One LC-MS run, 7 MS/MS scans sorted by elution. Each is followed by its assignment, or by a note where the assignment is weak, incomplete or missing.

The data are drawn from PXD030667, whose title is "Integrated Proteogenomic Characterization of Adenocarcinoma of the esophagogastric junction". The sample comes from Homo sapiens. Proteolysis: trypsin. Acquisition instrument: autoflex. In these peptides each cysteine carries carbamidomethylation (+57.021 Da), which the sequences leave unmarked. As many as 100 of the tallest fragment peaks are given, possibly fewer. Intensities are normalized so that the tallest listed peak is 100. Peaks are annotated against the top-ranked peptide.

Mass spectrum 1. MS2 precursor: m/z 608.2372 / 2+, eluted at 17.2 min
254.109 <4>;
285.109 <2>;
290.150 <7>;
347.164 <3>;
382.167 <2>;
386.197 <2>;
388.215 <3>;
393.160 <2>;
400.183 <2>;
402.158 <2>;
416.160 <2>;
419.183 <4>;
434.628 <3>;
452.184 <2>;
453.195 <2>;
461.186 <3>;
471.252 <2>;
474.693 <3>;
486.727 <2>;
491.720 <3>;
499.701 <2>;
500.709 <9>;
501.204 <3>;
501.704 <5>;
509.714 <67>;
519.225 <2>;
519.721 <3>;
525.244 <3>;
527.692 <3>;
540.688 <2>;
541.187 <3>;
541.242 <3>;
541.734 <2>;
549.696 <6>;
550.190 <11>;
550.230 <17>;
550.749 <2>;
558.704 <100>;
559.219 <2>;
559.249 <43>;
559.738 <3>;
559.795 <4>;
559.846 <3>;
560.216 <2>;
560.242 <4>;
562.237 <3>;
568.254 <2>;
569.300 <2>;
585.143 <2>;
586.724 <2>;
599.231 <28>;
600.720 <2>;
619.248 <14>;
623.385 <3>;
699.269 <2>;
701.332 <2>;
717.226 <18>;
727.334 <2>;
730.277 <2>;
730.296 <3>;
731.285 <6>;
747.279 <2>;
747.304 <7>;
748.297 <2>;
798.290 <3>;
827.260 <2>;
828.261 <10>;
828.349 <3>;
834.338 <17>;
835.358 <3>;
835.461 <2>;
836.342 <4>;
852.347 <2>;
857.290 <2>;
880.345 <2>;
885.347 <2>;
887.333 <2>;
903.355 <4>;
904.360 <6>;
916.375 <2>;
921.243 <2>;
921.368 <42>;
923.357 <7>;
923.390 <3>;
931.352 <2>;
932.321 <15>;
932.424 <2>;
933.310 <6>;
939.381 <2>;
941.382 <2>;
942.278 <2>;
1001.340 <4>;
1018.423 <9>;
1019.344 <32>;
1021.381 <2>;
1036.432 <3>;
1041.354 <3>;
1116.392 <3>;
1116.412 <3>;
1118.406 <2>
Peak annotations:
558.704 → y9(2+)
509.714 → y9-98(2+)
559.249 → precursor-98(2+)
921.368 → y8-98
1019.344 → y8
599.231 → precursor-18(2+)
717.226 → y5
834.338 → y7-98
550.230 → y4
932.321 → y7
619.248 → y5-98
550.190 → y9-17(2+)
828.261 → y6-17
1018.423 → y9-98
747.304 → y6-98
290.150 → y2
549.696 → y9-18(2+)
419.183 → y3
1001.340 → y8-18
1116.412 → y9
1041.354 → b9
828.349 → b8-98
461.186 → y8-98(2+)
827.260 → y6-18
402.158 → y3-17
400.183 → internal PSSQ
Candidates:
1. VPSSQS(+79.97)MEDR: 99%
PTMs: phosphorylation on S6; Bonds covered: 8 of 9; Organism: Homo sapiens; Residues whose order the peaks leave open: S4-Q5

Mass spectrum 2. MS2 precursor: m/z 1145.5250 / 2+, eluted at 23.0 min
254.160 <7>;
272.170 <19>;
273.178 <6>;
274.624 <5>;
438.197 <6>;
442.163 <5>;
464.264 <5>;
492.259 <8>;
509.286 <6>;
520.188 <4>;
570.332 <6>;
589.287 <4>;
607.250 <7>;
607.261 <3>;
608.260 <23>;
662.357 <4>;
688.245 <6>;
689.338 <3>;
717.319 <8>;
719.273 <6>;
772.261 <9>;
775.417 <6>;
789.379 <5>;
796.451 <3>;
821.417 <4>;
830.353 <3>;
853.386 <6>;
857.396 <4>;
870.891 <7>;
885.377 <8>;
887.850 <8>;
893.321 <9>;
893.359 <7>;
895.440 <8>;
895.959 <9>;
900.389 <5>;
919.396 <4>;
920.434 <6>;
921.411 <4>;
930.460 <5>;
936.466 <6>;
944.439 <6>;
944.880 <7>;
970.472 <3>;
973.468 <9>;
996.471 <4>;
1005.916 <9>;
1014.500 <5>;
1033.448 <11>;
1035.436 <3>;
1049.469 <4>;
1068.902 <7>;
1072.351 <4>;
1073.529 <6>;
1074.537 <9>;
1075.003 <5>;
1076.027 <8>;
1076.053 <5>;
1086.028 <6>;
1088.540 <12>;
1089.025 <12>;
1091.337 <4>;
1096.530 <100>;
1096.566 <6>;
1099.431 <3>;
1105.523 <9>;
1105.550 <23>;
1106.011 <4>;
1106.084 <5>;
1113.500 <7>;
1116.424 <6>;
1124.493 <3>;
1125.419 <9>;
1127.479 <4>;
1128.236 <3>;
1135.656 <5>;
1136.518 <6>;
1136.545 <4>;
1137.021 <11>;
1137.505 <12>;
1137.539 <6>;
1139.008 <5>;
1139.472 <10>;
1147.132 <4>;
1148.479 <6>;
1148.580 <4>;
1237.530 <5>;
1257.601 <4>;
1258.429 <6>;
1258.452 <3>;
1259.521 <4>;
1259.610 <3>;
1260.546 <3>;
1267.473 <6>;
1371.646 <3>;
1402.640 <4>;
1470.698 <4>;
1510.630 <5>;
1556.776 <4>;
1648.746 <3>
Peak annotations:
1096.530 → precursor-98(2+)
272.170 → y2
1033.448 → y9
1137.021 → precursor-17(2+)
895.440 → y17-98(2+)
717.319 → y6-18
254.160 → y2-18
1136.518 → precursor-18(2+)
509.286 → y5-98
944.439 → y17(2+)
438.197 → internal PENP
1014.500 → b10-17
1049.469 → b20-18(2+)
919.396 → y8
857.396 → b9-18
1257.601 → b12
821.417 → y8-98
1259.521 → y11
1371.646 → b13
607.261 → y5
Candidates:
1. TSVDTGQVSRPENPSQPAS(+79.97)PR: 90%
PTMs: phosphorylation on S19; Bonds covered: 6 of 20; Organism: Homo sapiens; Residues whose order the peaks leave open: T1-D4, T5-R10, P11-E12, P14-Q16, P17-S19, P20-R21

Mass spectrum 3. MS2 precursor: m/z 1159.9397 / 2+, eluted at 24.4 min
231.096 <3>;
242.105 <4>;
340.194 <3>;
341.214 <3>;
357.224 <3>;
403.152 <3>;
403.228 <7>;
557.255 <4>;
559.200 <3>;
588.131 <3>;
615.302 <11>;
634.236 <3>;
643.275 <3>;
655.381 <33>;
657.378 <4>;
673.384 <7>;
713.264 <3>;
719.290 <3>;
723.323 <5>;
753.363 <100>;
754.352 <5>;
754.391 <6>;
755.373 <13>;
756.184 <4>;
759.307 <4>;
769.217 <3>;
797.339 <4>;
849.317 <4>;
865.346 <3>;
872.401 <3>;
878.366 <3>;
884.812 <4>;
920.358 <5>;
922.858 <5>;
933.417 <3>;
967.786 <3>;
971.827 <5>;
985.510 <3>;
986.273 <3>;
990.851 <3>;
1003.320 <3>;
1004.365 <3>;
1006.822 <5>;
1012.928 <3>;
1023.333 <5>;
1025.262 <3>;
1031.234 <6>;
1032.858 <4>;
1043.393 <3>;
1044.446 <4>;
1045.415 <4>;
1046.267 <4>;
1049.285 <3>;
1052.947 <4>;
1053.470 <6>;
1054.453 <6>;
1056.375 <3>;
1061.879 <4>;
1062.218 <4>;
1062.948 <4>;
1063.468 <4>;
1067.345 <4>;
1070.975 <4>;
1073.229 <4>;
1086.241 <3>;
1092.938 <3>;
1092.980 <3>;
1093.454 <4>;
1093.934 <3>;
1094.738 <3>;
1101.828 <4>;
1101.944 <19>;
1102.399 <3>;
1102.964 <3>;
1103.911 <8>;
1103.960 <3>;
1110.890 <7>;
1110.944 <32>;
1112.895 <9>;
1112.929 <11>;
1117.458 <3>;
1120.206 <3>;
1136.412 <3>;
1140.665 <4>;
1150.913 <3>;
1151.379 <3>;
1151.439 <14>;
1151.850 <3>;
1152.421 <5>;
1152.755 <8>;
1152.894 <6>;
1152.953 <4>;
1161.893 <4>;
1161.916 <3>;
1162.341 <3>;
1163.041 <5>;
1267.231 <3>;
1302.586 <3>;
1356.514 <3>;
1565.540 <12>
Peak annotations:
1110.944 → precursor-98(2+)
1151.439 → precursor-17(2+)
615.302 → y5
403.228 → y3
1045.415 → y9-18
231.096 → b2
Candidates:
1. TEARSS(+79.97)DEENGPPSS(+79.97)PDLDR: 20%
2. TEARS(+79.97)SDEENGPPSS(+79.97)PDLDR: 20%
3. T(+79.97)EARSSDEENGPPSS(+79.97)PDLDR: 10%
4. anything else: 50%
The doubt is over which residue is modified.

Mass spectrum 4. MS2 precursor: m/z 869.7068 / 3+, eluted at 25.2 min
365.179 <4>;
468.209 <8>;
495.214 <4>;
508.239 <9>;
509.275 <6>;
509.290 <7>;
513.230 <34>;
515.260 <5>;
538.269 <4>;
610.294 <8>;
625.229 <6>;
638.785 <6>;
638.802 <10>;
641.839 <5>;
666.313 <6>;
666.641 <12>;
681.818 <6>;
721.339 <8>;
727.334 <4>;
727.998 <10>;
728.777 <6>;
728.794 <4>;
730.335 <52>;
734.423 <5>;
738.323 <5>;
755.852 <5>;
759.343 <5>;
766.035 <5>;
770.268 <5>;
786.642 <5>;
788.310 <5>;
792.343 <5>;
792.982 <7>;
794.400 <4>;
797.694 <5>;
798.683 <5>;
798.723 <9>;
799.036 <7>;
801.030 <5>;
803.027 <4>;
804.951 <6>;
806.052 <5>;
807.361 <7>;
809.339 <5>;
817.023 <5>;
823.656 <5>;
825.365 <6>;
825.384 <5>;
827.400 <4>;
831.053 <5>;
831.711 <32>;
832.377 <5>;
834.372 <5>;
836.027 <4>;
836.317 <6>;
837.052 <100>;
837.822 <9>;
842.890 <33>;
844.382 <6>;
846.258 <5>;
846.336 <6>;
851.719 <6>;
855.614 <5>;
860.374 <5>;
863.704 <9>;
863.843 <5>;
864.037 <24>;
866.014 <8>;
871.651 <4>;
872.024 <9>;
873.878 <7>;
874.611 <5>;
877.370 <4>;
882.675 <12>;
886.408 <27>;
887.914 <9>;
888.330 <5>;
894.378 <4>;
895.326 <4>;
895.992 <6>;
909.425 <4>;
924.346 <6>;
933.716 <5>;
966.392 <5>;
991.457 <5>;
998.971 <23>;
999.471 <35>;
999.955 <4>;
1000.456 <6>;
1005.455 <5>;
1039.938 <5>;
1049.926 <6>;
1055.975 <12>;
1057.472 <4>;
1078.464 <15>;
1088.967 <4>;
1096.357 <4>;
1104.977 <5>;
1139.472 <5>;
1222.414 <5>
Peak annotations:
837.052 → precursor-98(3+)
730.335 → y12(2+)
999.471 → y17(2+) M+1
513.230 → b5-98
842.890 → y14(2+)
886.408 → y15(2+)
864.037 → precursor-17(3+)
998.971 → y17(2+)
1055.975 → y18(2+)
863.704 → precursor-18(3+)
721.339 → y12-18(2+)
610.294 → b6-98
509.290 → y4
681.818 → y11(2+)
825.365 → b8-98
836.317 → b7
1049.926 → b18(2+)
1139.472 → y19(2+)
834.372 → y14-17(2+)
734.423 → y6
Candidates:
1. DTLS(+79.97)NPQSPQPSPY(+79.97)NSPKPQHK: 30%
2. DTLS(+79.97)NPQSPQPSPYNS(+79.97)PKPQHK: 30%
3. DTLS(+79.97)NPQSPQPS(+79.97)PYNSPKPQHK: 10%
4. DT(+79.97)LSNPQSPQPSPYNS(+79.97)PKPQHK: 10%
5. anything else: 20%
The doubt is over which residue is modified.

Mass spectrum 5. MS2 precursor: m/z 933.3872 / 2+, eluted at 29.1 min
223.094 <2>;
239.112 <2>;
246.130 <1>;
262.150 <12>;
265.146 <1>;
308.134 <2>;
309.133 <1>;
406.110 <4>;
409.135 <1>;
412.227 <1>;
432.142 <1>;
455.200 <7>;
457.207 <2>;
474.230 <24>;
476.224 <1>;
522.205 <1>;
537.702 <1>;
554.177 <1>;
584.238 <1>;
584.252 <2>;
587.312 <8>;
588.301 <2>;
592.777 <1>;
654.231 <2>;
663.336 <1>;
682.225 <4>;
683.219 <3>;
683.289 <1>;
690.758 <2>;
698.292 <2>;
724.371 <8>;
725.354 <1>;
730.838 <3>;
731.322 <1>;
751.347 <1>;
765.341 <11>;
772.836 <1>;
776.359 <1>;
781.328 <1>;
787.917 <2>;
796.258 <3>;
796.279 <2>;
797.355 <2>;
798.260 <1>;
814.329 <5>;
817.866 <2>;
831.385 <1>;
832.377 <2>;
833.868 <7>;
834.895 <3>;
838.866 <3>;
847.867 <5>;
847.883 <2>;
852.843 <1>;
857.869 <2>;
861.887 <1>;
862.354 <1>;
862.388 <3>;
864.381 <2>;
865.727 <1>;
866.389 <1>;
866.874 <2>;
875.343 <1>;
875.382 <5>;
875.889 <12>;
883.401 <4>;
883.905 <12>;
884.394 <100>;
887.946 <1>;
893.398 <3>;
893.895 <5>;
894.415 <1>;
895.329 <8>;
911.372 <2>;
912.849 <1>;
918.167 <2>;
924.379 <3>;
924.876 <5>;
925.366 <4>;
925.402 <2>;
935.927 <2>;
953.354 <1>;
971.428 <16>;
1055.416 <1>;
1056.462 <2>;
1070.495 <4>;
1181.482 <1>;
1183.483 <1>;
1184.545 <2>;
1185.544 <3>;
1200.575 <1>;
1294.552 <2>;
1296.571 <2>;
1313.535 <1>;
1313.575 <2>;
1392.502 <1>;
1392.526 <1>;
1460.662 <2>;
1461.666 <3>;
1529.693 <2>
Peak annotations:
884.394 → y7
474.230 → y4
971.428 → y8
262.150 → y2
765.341 → y13-98(2+)
587.312 → y5
895.329 → b7
724.371 → y6
833.868 → y14-98(2+)
455.200 → b4-98
814.329 → y13(2+)
924.876 → precursor-17(2+)
1070.495 → y9
406.110 → b3
682.225 → b5
1461.666 → y12 M+1
1185.544 → y10 M+1
796.258 → b6
924.379 → precursor-18(2+)
730.838 → y12(2+)
308.134 → b3-98
1184.545 → y10
1294.552 → b11-98
1460.662 → y12
1296.571 → y11-17
1313.575 → y11
239.112 → b2
797.355 → b7-98
1529.693 → y13-98
457.207 → y4-17
584.252 → b5-98
698.292 → b6-98
866.389 → y7-18
1181.482 → b10-98
1392.526 → b11
592.777 → y10(2+)
Candidates:
1. THS(+79.97)FENVSCHLPDSR: 99%
PTMs: phosphorylation on S3; Bonds covered: 11 of 14; Organism: Homo sapiens; Residues whose order the peaks leave open: T1-H2, P12-D13, S14-R15

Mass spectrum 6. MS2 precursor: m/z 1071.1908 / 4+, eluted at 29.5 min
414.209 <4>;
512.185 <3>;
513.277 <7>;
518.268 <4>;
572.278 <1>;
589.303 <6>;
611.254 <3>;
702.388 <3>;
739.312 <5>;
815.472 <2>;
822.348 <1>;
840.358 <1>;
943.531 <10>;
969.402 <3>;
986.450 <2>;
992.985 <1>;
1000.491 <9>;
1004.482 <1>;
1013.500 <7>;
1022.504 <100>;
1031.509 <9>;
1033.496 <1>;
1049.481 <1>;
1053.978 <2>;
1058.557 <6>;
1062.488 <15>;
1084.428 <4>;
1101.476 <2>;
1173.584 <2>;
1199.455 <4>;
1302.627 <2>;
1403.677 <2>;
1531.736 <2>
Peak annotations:
1022.504 → y19-18(2+)
943.531 → y9
1031.509 → y19(2+)
589.303 → y6
1058.557 → y10
518.268 → y5
702.388 → y7
1173.584 → y11
815.472 → y8
1531.736 → y14
1403.677 → y13
1302.627 → y12
572.278 → y6-17
Candidates:
1. T(+79.97)PEELDDSDFETEDFDVRSRTSVQTEDDQLIAGQSAR: 45%
2. TPEELDDS(+79.97)DFETEDFDVRSRTSVQTEDDQLIAGQSAR: 20%
3. TPEELDDSDFET(+79.97)EDFDVRSRTSVQTEDDQLIAGQSAR: 10%
4. TPEELDDSDFETEDFDVRS(+79.97)RTSVQTEDDQLIAGQSAR: 5%
5. anything else: 20%
The doubt is over which residue is modified.

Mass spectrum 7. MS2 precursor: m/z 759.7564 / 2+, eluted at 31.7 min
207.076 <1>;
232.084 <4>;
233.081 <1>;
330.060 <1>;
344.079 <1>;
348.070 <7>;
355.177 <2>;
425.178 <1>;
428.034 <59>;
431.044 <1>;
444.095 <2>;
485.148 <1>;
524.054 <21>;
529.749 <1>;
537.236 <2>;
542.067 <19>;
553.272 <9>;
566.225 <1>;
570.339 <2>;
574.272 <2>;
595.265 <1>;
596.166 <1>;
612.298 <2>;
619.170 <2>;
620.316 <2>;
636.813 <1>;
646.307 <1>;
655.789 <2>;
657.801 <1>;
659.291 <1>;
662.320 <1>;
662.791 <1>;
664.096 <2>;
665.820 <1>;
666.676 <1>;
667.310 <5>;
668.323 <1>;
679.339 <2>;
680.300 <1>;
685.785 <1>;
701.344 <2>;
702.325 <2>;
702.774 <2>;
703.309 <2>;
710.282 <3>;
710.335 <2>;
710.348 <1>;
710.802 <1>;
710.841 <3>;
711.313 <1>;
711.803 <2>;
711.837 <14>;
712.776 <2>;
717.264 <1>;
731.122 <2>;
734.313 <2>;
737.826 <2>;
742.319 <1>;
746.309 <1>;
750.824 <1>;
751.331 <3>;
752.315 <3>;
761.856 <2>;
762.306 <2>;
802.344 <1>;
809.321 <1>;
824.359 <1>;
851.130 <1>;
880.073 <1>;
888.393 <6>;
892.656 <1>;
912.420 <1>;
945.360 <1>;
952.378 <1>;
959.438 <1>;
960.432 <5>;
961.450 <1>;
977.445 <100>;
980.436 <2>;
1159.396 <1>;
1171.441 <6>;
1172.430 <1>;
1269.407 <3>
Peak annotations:
667.310 → y6
1159.396 → b10-98
Candidates:
1. SYNCCS(+79.97)GNFSSR: 30%
2. S(+79.97)YNCCSGNFSSR: 25%
3. anything else: 45%
The doubt is over which residue is modified.